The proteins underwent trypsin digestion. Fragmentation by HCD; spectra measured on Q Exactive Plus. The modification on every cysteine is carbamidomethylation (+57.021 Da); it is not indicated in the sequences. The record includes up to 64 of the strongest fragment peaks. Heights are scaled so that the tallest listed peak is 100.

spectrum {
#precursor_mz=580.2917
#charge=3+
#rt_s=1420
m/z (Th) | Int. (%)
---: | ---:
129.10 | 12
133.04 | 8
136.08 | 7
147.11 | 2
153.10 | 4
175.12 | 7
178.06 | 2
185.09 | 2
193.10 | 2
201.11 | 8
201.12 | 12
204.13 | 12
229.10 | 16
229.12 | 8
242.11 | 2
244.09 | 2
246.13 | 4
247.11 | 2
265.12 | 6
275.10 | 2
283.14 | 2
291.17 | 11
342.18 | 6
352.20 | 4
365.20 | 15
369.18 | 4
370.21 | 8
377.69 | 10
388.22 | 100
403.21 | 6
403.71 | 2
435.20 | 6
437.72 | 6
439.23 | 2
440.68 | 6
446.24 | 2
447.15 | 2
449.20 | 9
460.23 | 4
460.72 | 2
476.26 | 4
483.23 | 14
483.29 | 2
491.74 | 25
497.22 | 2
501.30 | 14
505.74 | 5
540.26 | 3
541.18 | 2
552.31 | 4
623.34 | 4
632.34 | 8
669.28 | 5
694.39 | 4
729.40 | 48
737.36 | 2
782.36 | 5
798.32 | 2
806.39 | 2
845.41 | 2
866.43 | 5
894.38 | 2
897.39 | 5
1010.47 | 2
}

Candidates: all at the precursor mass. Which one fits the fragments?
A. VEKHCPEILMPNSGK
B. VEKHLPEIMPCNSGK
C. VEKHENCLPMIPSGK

C
b and y ions that find a matching peak: 4 for A, 4 for B and 15 for C.

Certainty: 99%
Peak annotations:
129.10  y(1)-H2O+
133.04  imm(C(cam))
147.11  y(1)+
185.09  internal-PS
201.11  internal-PM-CO
201.12  a(2)+
204.13  y(2)+
229.10  internal-PM
229.12  b(2)+
242.11  internal-PSG
244.09  internal-EN
291.17  y(3)+
342.18  internal-LPM
365.20  y(7)++
369.18  b(6)++
370.21  y(4)-H2O+
388.22  y(4)+
440.68  b(7)-NH3++
449.20  b(7)++
476.26  b(4)-H2O+
483.29  y(5)-H2O+
497.22  b(8)-NH3++
501.30  y(5)+
505.74  b(8)++
632.34  y(6)+
729.40  y(7)+
737.36  b(6)+
897.39  b(7)+
1010.47  b(8)+